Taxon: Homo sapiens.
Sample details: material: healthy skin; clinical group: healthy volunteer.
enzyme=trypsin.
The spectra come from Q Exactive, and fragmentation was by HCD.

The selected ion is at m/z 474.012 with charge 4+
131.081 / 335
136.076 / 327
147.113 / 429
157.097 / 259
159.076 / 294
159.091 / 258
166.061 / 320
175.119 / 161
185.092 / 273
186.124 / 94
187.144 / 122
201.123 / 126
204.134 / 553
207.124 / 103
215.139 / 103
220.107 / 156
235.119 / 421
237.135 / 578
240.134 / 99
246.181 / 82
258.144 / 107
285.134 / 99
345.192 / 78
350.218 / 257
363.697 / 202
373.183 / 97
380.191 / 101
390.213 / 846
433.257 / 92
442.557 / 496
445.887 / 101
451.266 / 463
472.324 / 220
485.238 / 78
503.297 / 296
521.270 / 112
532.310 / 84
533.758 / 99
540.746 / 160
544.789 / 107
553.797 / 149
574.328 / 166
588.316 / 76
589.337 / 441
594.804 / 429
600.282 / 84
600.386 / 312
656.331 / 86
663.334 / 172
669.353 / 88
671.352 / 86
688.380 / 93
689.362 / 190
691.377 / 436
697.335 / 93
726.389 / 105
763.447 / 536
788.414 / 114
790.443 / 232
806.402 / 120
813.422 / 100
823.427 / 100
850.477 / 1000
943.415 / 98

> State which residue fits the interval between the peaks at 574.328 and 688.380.
The difference is 114.052, which corresponds to asparagine (N), residue mass 114.043.

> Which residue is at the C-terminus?
K = lysine.

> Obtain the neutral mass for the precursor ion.
1892.019 Da. Working: subtract the proton mass 1.00728 from the m/z, then multiply by 4.

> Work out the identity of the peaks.
ion	m/z
y1	147.113
immonium W	159.091
y2-H2O	186.124
y2	204.134
b2	237.135
b3	350.218
y3-NH3	373.183
y3	390.213
b4-H2O	433.257
b4	451.266
y4	503.297
b10-H2O^2	544.789
b10^2	553.797
y5	574.328
y6-NH3	671.352
y6	688.380
b7	806.402

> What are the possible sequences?
VHLTPEEKTAVNALWGK
Certainty: 99%